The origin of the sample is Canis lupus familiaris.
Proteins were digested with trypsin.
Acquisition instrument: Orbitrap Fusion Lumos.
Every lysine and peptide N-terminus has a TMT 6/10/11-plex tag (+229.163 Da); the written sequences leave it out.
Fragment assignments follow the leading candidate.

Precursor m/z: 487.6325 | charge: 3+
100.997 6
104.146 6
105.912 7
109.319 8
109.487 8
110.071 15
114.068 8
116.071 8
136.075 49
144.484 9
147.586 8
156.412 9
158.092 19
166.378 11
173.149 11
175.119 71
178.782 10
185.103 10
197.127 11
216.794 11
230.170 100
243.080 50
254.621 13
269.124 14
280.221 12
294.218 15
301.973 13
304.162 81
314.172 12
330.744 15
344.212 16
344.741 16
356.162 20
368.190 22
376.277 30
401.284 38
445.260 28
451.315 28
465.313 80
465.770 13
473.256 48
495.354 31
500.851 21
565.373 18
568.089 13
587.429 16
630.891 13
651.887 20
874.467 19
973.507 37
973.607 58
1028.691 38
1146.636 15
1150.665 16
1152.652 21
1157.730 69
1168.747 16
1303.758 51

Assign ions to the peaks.
158.092 y1-NH3; 175.119 y1; 230.170 intact tag; 294.218 b1 2+; 304.162 y2; 344.741 b2 2+; 401.284 b3 2+; 465.313 b4 2+; 587.429 b1; 874.467 y7; 1028.691 b5; 1157.730 b6

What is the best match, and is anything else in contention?
* KTLQVEER (0.99)

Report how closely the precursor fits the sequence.
Against the calculated m/z of 487.6328, the error is -0.5 ppm.

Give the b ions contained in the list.
b1, b2, b3, b4, b5 and b6.